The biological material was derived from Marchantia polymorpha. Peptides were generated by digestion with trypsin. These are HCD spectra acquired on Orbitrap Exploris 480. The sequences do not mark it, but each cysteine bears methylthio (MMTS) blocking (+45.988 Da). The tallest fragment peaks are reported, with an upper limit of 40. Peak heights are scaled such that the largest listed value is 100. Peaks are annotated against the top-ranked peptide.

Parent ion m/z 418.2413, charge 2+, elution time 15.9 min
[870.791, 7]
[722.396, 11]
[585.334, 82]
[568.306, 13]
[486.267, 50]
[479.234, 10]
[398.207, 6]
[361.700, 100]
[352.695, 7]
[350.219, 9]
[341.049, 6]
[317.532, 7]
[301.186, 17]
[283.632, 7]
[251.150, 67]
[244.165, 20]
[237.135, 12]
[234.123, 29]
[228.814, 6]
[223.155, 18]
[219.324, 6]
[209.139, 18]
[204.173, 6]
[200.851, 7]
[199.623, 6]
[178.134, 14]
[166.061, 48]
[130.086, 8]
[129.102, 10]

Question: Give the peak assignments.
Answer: y2 +PK 244.165, y3 +G 301.186, y5 +AN 486.267, y6 +V 585.334, y7 +H 722.396, y7 2+ 361.700, b2 +LH 251.150, b3 +V 350.219, y1-H2O 129.102, y1-NH3 130.086, y4-NH3 398.207, y6-NH3 568.306, a2 223.155, int(HV-CO) 209.139, int(HV) 237.135

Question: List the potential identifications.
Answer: {"LHVANGPK": "99%"}

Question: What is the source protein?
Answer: Uncharacterized protein (AXG93_938s1040, A0A176VRJ9), residues 2833 to 2840; the same sequence is also encoded elsewhere (other genes: 1).

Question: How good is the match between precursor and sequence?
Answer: Theory gives m/z 418.2429; the error is then -3.8 ppm.

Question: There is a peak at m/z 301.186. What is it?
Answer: m/z 301.186, ion y3, the last 3 residues (GPK), charge 1+.

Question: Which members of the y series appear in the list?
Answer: y2, y3, y5, y6 and y7.